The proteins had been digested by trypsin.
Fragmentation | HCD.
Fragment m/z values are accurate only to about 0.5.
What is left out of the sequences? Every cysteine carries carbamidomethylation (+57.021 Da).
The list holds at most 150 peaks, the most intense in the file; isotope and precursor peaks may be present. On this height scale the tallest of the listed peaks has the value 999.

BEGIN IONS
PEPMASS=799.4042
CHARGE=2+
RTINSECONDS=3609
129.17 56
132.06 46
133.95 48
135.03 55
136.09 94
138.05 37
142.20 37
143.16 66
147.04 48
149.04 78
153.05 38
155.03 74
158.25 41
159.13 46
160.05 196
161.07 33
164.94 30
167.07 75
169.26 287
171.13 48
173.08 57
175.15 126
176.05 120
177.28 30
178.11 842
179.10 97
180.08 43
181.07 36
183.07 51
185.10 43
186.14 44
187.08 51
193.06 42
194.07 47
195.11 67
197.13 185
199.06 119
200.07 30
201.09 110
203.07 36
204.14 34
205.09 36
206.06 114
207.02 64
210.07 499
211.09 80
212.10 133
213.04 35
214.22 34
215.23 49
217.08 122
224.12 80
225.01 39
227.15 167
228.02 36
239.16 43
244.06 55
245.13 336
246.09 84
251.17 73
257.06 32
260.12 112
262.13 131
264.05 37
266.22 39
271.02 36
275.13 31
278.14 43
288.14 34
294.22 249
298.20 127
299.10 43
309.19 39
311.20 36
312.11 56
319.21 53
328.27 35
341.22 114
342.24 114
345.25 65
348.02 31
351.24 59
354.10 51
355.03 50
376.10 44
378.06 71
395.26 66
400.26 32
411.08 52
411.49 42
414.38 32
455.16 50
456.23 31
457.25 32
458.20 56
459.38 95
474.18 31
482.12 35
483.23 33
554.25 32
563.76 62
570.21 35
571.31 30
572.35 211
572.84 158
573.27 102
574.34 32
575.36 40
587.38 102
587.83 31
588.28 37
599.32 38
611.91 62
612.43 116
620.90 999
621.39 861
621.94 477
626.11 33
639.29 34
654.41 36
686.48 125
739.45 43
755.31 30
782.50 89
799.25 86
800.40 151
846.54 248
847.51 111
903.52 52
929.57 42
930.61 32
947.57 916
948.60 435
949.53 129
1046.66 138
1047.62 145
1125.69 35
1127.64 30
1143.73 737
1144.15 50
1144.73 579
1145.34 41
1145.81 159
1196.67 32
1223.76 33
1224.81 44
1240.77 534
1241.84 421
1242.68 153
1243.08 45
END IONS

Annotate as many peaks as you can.
m/z 175.15: y1 +R
m/z 345.25: y3 +GL
m/z 459.38: y4 +N
m/z 587.38: y5 +Q
m/z 686.48: y6 +V
m/z 846.54: y7 +C
m/z 947.57: y8 +T
m/z 1046.66: y9 +V
m/z 1143.73: y10 +P
m/z 572.35: y10++
m/z 1240.77: y11 +P
m/z 620.90: y11++
m/z 245.13: b2 +ED
m/z 328.27: y3-NH3
m/z 929.57: y8-H2O
m/z 1125.69: y10-H2O
m/z 1223.76: y11-NH3
m/z 227.15: b2-H2O
m/z 341.22: b3-NH3
m/z 217.08: a2
m/z 847.51: y7 isotope
m/z 948.60: y8 isotope
m/z 1241.84: y11 isotope

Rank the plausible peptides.
EDIPPVTCVQNGLR - firm